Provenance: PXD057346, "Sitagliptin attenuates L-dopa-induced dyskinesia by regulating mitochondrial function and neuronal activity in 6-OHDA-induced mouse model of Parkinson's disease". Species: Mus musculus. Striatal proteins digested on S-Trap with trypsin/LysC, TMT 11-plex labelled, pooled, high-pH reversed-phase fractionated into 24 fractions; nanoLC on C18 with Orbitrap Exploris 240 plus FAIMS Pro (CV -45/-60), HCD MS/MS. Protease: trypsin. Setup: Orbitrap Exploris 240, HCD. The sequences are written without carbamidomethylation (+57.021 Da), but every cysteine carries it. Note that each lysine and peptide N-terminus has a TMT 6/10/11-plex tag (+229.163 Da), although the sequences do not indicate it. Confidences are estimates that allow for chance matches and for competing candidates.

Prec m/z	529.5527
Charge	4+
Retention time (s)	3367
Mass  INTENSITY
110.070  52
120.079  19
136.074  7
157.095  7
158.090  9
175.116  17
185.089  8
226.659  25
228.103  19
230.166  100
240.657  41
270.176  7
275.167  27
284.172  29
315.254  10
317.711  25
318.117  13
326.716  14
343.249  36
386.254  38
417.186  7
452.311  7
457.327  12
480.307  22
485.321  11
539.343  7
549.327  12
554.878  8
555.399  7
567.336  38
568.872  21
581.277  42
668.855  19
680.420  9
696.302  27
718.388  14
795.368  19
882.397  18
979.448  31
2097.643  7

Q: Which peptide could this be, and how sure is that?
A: LHSLVKPSVDFVCR
Confidence in the match: 0.99
Not ruled out: n/a

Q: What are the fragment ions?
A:
* 110.070 = imm(H)
* 120.079 = imm(F)
* 157.095 = internal-PS-28
* 158.090 = y1-17
* 175.116 = y1
* 185.089 = internal-PS
* 230.166 = whole tag
* 240.657 = b2^2
* 275.167 = b3-18^2
* 284.172 = b3^2
* 315.254 = a1
* 318.117 = y2-17
* 343.249 = b1
* 417.186 = y3-17
* 452.311 = a2
* 457.327 = internal-VK
* 480.307 = b2
* 539.343 = a3
* 549.327 = b3-18
* 567.336 = b3
* 568.872 = b6^2
* 581.277 = y4
* 668.855 = y9^2
* 680.420 = b4
* 696.302 = y5
* 718.388 = y10^2
* 795.368 = y6
* 882.397 = y7
* 979.448 = y8

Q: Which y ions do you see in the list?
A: y1, y4, y5, y6, y7, y8, y9 and y10.

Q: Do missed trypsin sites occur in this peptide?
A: Missed cleavages: none.

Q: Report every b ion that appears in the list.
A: b1, b2, b3, b4 and b6.